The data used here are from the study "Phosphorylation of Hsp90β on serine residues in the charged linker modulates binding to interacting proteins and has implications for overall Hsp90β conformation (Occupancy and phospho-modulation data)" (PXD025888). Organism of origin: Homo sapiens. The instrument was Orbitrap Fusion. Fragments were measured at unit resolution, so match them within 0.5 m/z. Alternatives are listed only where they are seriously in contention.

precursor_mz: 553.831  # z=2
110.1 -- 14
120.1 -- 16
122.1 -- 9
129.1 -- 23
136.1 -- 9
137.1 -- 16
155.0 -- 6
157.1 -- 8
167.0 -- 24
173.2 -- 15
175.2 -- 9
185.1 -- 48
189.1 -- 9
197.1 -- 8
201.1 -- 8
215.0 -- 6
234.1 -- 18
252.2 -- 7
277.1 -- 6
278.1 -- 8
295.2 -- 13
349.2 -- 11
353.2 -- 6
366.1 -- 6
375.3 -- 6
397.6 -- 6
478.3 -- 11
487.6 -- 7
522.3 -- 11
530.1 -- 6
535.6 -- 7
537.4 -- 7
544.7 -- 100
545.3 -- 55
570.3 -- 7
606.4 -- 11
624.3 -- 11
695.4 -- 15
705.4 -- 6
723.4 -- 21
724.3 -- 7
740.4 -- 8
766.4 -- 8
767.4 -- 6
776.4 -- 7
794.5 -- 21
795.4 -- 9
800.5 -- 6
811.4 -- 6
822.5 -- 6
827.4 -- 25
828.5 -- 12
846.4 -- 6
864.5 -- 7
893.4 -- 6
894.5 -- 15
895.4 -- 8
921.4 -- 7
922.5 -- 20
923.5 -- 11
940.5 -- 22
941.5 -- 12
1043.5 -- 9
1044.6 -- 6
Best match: R(+10)ISAVSVAQR(+10) (near certain, 99%)
Chemical formula: C33[13C]12H83N9[15N]8O14
Calculated monoisotopic mass: 1105.6471 Da
Bonds covered: 8 of 9
From protein: ATP-dependent RNA helicase DHX30 (DHX30, Q7L2E3)
Residues: 493-502
Protein's organism: Homo sapiens
Observed mass: 1105.647 Da
Annotated peaks: 185.1 y1; 570.3 y5; 740.4 y7; 827.4 y8; 940.5 y9; 537.4 b5; 624.3 b6; 723.4 b7; 794.5 b8; 922.5 b9; 167.0 y1-H2O; 295.2 y2-H2O; 366.1 y3-H2O; 349.2 b3-H2O; 705.4 b7-H2O; 776.4 b8-H2O; 252.2 a2; 695.4 a7; 766.4 a8; 894.5 a9; 544.7 precursor-H2O^2; 724.3 b7 isotope; 795.4 b8 isotope; 828.5 y8 isotope; 941.5 y9 isotope